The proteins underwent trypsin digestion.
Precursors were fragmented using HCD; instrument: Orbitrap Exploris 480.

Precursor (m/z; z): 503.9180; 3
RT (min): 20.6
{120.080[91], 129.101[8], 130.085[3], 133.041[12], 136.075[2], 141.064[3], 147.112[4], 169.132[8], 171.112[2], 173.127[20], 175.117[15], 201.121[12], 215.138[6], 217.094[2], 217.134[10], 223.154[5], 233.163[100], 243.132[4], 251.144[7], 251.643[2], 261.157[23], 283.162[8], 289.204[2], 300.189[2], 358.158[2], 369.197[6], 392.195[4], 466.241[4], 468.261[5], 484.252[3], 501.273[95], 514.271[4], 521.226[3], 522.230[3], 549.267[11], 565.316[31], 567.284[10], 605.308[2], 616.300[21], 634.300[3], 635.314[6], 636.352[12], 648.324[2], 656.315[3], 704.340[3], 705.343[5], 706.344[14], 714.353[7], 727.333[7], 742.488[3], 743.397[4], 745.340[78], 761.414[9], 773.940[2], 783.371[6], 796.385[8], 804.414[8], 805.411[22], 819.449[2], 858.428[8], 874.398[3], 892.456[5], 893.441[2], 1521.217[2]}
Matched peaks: {"120.08": "imm F", "133.04": "imm C(cam)", "175.12": "y1", "223.15": "a2", "251.14": "b2", "283.16": "y5²⁺", "369.20": "y3", "466.24": "b5", "468.26": "y4", "549.27": "b6-H2O", "565.32": "y5", "567.28": "b6", "636.35": "y6", "714.35": "b7", "796.39": "y7"}
Call: HIGGTTFC(+57.02)APVGHR
Est. probability: 99%
Modifications: carbamidomethylation on C8 | Formula: C65H100N22O18S | Calculated monoisotopic mass: 1508.7307 Da | Precursor error: +1.0 ppm | Share of listed intensity explained: 30% | Observed mass: 1508.732 Da